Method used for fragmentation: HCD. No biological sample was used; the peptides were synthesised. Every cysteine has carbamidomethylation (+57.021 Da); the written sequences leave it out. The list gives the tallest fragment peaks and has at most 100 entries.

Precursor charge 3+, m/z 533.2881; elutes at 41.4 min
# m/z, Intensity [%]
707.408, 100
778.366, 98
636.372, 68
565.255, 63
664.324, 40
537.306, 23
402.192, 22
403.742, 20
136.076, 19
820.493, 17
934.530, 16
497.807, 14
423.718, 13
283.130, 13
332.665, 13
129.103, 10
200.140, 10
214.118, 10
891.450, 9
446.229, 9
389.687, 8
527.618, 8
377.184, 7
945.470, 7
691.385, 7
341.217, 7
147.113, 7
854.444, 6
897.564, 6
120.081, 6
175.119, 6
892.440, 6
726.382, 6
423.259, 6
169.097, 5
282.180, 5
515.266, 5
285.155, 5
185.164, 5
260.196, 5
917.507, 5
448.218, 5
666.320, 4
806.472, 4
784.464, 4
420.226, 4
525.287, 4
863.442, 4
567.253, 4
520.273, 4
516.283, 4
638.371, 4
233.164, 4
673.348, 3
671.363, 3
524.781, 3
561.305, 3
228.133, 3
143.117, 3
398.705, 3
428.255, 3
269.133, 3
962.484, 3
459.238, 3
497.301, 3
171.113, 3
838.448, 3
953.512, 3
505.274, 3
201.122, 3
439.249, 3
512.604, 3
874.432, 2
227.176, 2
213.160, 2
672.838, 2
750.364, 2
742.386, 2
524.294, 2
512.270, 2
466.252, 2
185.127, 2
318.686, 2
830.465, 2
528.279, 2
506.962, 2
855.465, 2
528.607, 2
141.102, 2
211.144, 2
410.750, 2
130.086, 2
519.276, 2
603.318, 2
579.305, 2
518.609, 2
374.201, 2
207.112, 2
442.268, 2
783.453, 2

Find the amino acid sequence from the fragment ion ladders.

For the precursor at m/z 533.2881 in charge state 3+, the neutral mass is 1596.842 Da.

y ladder (C-terminus first), start = water + proton (19.018):
y1 147.113: +128.095 = K
y2 260.196: +113.083 = L/I
y3 423.259: +163.063 = Y
y4 537.306: +114.047 = N
y5 636.372: +99.066 = V
y6 707.408: +71.036 = A
y7 820.493: +113.085 = L/I
y8 934.530: +114.037 = N
Gap from the last y ion to MH+: 663.32 = a gap that this step does not resolve

b series read N-terminus first; origin at a proton (1.007):
b 402.192: +401.185 = a gap that this step does not resolve
b 565.255: +163.063 = Y
b 664.324: +99.069 = V
b 778.366: +114.042 = N
b 891.450: +113.084 = L/I
b 962.484: +71.034 = A

The steps fix [gap 401.185]YVNLAVNYLK, where a mass stands for residues that they leave open. I and L are not distinguished.

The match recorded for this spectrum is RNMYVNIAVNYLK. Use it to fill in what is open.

Gap 401.185 -> RNM (401.185)
Total: 1596.845 Da calculated, 1596.842 Da from the precursor.

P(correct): 0.99
Annotation: 129.103: y1-H2O; 130.086: y1-NH3; 136.076: imm. Y; 143.117: int. AV-CO; 147.113: y1; 171.113: int. AV; 185.127: int. IA; 200.140: int. NI-CO; 214.118: int. VN; 228.133: int. NI; 260.196: y2; 283.130: b4^2+; 285.155: int. AVN; 318.686: y5^2+; 332.665: b5^2+; 374.201: a3; 377.184: int. YVN; 389.687: b6^2+; 402.192: b3; 410.750: y7^2+; 423.259: y3; 446.229: b7^2+; 448.218: int. AVNY; 520.273: y4-NH3; 527.618: p-NH3^3+; 537.306: y4; 565.255: b4; 636.372: y5; 664.324: b5; 707.408: y6; 726.382: b12^2+; 778.366: b6; 820.493: y7; 874.432: b7-NH3; 891.450: b7; 917.507: y8-NH3; 934.530: y8; 945.470: b8-NH3; 962.484: b8